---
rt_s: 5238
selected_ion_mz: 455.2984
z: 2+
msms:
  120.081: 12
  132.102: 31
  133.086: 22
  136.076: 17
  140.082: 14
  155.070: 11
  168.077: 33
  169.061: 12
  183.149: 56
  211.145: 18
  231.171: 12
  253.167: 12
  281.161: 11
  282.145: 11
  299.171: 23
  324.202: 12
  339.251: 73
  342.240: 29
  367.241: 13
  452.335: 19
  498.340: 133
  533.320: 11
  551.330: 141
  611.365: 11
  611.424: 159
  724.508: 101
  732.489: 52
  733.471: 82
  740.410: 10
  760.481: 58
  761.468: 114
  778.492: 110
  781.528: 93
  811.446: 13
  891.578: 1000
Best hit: QGLLRPIL 99%
Formula: C42H76N12O10
Calculated monoisotopic mass: 908.5807 Da
Intensity explained: 45%
From protein: Prostasin (PRSS8, Q16651)
Neutral mass: 908.582 Da
Order not shown by the fragments: P6-I7
Assigned peaks: 132.102 [y1+], 342.240 [y3+], 498.340 [y4+], 611.424 [y5+], 724.508 [y6+], 781.528 [y7+], 299.171 [b3+], 778.492 [b7+], 168.077 [b2-H2O+], 169.061 [b2-NH3+], 281.161 [b3-H2O+], 282.145 [b3-NH3+], 551.330 [b5-NH3+], 324.202 [b6-H2O++], 760.481 [b7-H2O+], 761.468 [b7-NH3+], 183.149 [int PI-CO], 211.145 [int PI]

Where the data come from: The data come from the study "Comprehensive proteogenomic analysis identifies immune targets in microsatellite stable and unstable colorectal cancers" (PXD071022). Sample: Homo sapiens. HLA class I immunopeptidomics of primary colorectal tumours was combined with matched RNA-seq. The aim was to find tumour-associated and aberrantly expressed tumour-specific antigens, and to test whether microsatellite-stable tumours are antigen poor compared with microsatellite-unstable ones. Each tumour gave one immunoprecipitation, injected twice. The peptides under study were measured in the absence of a protease digestion step. Analysis was carried out on Orbitrap Ascend.